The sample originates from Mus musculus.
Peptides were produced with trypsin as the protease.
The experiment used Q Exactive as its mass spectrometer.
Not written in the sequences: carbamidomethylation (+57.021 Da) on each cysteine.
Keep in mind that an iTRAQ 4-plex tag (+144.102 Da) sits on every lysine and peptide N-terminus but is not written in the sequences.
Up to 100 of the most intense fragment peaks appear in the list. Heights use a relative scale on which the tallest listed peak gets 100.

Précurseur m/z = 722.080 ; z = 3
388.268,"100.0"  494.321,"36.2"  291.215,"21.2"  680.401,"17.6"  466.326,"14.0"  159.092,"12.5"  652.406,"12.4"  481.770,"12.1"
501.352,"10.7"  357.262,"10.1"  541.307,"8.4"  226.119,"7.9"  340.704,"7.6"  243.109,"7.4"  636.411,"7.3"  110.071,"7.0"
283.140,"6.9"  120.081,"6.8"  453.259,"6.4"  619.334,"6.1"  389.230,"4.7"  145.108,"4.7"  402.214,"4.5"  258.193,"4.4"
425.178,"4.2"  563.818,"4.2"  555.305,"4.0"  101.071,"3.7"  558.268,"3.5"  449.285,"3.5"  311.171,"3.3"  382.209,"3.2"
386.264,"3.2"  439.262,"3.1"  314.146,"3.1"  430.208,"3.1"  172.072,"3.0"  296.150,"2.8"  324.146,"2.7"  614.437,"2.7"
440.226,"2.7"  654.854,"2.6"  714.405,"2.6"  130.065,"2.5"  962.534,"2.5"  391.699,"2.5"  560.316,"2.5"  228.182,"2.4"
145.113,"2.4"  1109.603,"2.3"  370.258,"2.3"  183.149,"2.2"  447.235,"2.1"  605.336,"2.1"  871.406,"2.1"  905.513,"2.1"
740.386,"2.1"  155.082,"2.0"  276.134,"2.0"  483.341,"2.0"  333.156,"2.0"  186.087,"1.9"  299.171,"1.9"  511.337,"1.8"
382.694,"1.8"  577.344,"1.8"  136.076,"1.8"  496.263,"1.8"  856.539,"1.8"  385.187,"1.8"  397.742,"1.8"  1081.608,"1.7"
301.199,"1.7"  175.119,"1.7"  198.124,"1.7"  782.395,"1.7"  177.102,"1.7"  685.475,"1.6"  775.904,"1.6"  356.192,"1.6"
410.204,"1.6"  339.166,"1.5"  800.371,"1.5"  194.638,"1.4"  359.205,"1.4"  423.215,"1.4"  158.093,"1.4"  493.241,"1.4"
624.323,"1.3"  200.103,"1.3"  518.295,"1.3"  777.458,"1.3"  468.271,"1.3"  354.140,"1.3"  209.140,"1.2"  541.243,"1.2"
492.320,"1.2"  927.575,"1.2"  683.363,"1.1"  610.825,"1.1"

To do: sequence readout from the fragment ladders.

The neutral mass calculated from the precursor m/z 722.080 and charge 3+ is 2163.218 Da.

For the y series, read from the C-terminus and start from water plus a proton (19.018):
y1 291.215: +272.197 = K(+144.10)
y2 388.268: +97.053 = P
y3 501.352: +113.084 = L/I
y4 614.437: +113.085 = L/I
y5 685.475: +71.038 = A
y7 856.539: +171.064 = a mass that would fit G + N
y8 927.575: +71.036 = A
Spacing between the final y ion and MH+: 1236.65 = an open gap

Beginning at a proton (1.007), read the b ions from the N-terminus:
b1 258.193: +257.186 = L/I with the terminal +144.10
b2 357.262: +99.069 = V
b3 494.321: +137.059 = H
b4 680.401: +186.080 = W
b5 777.458: +97.057 = P
b6 905.513: +128.055 = Q
b7 962.534: +57.021 = G
b8 1109.603: +147.069 = F

Across the two ladders, b 1109.603 to the complement of y 927.575: 128.05 = Q

Together the steps give LVHWPQGFQA{171.064}ALLPK, with each open stretch written as its mass. L is written for L/I.

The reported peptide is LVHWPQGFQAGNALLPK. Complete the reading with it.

- GN: calculated 171.064, observed 171.064
Calculated mass 2163.220 Da; observed 2163.218 Da.

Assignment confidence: 0.99
Labelled peaks:
y1: 291.215
y2: 388.268
y2++: 194.638
y3: 501.352
y4: 614.437
y5: 685.475
y7: 856.539
y8: 927.575
b1: 258.193
b2: 357.262
b3: 494.321
b4: 680.401
b4++: 340.704
b5: 777.458
b5++: 389.230
b6: 905.513
b6++: 453.259
b7: 962.534
b7++: 481.770
b8: 1109.603
b8++: 555.305
b9++: 619.334
b10++: 654.854
b11++: 683.363
b12++: 740.386
b13++: 775.904
y2-H2O: 370.258
y3-H2O: 483.341
b9-NH3++: 610.825
a3: 466.326
a4: 652.406
a8: 1081.608
int(QG-CO): 158.093
int(GN): 172.072
int(QG): 186.087
int(PQ-CO): 198.124
int(QA): 200.103
int(PQ): 226.119
int(AGN): 243.109
int(FQ): 276.134
int(PQG): 283.140
int(HW-CO): 296.150
int(NAL): 299.171
int(AGNA): 314.146
int(HW): 324.146
int(QGF): 333.156
int(GNAL): 356.192
int(VHW): 423.215
int(PQGF): 430.208
int(PQGFQ): 558.268
imm. Q: 101.071
imm. H: 110.071
imm. F: 120.081
imm. W: 159.092
cleaved tag: 145.108